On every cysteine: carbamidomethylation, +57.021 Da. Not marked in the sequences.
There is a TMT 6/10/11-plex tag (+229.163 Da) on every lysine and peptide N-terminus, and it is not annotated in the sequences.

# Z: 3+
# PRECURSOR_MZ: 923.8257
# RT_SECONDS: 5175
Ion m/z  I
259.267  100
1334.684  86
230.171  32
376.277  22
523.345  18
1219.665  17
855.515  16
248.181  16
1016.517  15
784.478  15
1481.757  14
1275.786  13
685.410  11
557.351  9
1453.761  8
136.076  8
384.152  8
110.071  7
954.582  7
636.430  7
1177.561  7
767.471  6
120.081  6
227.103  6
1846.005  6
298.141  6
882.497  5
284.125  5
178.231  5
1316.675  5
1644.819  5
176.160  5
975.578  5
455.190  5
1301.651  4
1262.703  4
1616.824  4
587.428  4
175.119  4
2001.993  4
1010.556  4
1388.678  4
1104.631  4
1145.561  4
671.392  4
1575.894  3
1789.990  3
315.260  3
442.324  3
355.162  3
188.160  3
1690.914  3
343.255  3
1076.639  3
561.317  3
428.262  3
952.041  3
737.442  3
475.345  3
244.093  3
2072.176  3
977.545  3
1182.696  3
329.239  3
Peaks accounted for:
- 175.119: y1
- 230.171: tag ion
- 329.239: b1
- 442.324: b2
- 557.351: b3
- 561.317: y4
- 685.410: b5
- 784.478: b6
- 855.515: b7
- 954.582: b8
- 1016.517: y8
- 1145.561: y9
- 1182.696: b10
- 1301.651: y11
- 1388.678: y12
First choice: VLDGAVAVLDAQSGVEPQTETVWR
Conf.: near certain, 99%
Mods: only the fixed ones
Calculated mass: 2768.4548 Da
Explained intensity: 22%
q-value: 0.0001
Protein match: Elongation factor G (fusA, P80868)
Protein's organism: Bacillus subtilis
Measured neutral mass: 2768.455 Da
Stretches of unproven order: G4-A5, L9-D10, A11-Q12, G14-V15, P17-E20, T21-W23

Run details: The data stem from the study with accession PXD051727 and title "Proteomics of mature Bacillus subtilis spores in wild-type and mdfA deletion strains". The sample derives from Bacillus subtilis PY79. Recorded for this sample: strain: PY79; material: mature spores; extract: high pH reversed-phase peptide fraction; fraction: 4. Proteolysis was carried out with trypsin. The instrument was Orbitrap Fusion.